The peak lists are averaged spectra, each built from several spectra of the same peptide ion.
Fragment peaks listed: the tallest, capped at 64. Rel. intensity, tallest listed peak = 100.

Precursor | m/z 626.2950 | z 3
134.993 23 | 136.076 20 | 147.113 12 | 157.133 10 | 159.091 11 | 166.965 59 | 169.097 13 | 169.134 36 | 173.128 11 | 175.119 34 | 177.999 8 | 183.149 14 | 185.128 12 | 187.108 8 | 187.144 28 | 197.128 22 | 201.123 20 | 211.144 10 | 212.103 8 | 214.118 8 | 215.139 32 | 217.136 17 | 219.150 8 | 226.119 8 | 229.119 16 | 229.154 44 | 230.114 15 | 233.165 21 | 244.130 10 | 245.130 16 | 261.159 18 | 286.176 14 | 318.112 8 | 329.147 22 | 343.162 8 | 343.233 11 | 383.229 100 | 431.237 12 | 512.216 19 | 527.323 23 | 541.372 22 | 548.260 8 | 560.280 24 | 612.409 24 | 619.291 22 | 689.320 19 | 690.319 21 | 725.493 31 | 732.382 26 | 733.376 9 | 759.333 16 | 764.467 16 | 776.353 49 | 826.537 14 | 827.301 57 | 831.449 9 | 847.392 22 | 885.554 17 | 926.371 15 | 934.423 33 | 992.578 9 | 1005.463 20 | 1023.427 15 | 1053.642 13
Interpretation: VNDIMGEIASASEEQQR - high, 99%
Mods: none; Molecular formula: C75H125N23O31S; Calculated monoisotopic mass: 1875.8633 Da; Cleavages seen: 11 of 16; Protein match: Methyl-accepting chemotaxis protein IV (tap, P07018); Residues: 448-464; Taxon: Escherichia coli; Residues the ladder does not order: V1-N2, I4-E7
Fragment matches:
175.119 y1
212.103 int ASA-H2O
214.118 b2
230.114 int ASA
318.112 int MGE
329.147 b3
343.162 int NDI
431.237 y3
560.280 y4
689.320 y5
759.333 b7
776.353 y6
847.392 y7
934.423 y8
1005.463 y9

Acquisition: Source species: Escherichia coli. Tandem mass spectra were obtained by HCD.